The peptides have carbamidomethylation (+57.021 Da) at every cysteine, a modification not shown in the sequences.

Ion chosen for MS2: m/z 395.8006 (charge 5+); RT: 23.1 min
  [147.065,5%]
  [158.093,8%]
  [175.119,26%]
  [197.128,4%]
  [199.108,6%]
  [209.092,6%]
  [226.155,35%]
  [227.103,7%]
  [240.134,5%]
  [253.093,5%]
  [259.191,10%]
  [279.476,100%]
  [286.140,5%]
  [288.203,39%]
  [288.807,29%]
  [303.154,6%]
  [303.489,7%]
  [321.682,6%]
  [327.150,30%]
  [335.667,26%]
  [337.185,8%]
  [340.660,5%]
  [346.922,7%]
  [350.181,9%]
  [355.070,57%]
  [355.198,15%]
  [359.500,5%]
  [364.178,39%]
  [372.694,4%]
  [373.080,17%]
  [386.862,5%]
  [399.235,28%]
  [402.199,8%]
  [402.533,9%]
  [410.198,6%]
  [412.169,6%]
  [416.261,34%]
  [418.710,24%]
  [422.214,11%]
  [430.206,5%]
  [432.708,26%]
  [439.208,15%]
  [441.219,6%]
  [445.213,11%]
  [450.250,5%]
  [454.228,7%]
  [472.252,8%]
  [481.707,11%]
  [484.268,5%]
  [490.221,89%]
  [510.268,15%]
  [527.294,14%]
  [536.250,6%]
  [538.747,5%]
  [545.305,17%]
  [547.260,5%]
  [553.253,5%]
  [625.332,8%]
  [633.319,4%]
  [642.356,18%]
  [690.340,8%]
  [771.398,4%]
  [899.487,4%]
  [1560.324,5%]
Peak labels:
* 175.119 = y1 +R
* 288.203 = y2 +L
* 416.261 = y3 +Q
* 545.305 = y4 +E
* 642.356 = y5 +P
* 321.682 = y5^2+
* 771.398 = y6 +E
* 899.487 = y7 +K
* 450.250 = y7^2+
* 335.667 = b5^2+
* 364.178 = b6^2+ +G
* 432.708 = b7^2+ +H
* 288.807 = b7^3+
* 490.221 = b8^2+ +D
* 327.150 = b8^3+
* 538.747 = b9^2+ +P
* 359.500 = b9^3+
* 402.199 = b10^3+ +K
* 445.213 = b11^3+ +E
* 158.093 = y1-NH3
* 399.235 = y3-NH3
* 527.294 = y4-H2O
* 625.332 = y5-NH3
* 481.707 = b8-NH3^2+
* 199.108 = int EP-CO
* 209.092 = int EP-H2O
* 226.155 = int PK
* 227.103 = int EP
* 253.093 = int HD
* 337.185 = int PKE-H2O
* 355.198 = int PKE
* 402.533 = b10^3+ 13C
Sequences that fit:
1. [Acetyl]-RRGEEGHDPKEPEQLR, probability 0.99
Molecular formula: C81H131N29O29
Theoretical neutral mass: 1973.9667 Da
Matched intensity: 60%
Protein: Heterogeneous nuclear ribonucleoprotein A3 (HNRNPA3, P51991)
Protein's organism: Homo sapiens
Precursor neutral mass: 1973.967 Da
Residues the ladder does not order: R1-E5

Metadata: Biological source: Homo sapiens. Sample conditions: clinical group: histologically normal; time: fetal; material: ovary; extract: SDS-PAGE gel protein fractionation; method: gel fractionation, LTQ Orbitrap Velos; fraction: 16. Proteolysis: trypsin. Fragmented by HCD.